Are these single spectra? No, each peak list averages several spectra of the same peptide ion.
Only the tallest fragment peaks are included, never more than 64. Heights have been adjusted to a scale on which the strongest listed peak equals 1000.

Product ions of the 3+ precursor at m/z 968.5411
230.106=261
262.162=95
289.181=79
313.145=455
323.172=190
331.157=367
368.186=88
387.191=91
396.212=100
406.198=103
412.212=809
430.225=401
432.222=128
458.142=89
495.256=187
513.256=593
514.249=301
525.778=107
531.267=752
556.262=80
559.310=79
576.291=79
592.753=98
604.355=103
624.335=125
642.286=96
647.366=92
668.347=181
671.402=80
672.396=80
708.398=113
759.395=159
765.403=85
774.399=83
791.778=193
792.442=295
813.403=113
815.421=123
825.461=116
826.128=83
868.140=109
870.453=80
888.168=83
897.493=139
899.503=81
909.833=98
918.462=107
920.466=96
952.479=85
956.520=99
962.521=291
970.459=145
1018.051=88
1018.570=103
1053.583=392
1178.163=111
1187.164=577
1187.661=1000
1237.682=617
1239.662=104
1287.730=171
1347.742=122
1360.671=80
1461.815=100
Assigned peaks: 671.40: y6; 897.49: y8 +PE; 1347.74: y12; 1018.05: y19++; 1053.58: y20++ +A; 1187.16: y23++ +PAV; 1237.68: y24++ +T; 230.11: b3 +SAA; 331.16: b4 +T; 430.23: b5 +V; 531.27: b6 +T; 1178.16: y23-H2O++; 313.15: b4-H2O; 412.21: b5-H2O; 513.26: b6-H2O; 962.52: precursor-H2O+++; 1018.57: y19++ iso1; 1187.66: y23++ iso1
Shortlist:
1. SAATVTPAVATTTSLALSLHLPELPSQVK, probable
Theoretical neutral mass: 2902.6015 Da | Backbone bonds with an ion: 9 of 28 | Residues whose order the peaks leave open: S1-A3, P7-V9, T11-L17, S18-L21, P22-E23, L24-K29

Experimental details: Sample: Zea mays. Peptides were fragmented with CID.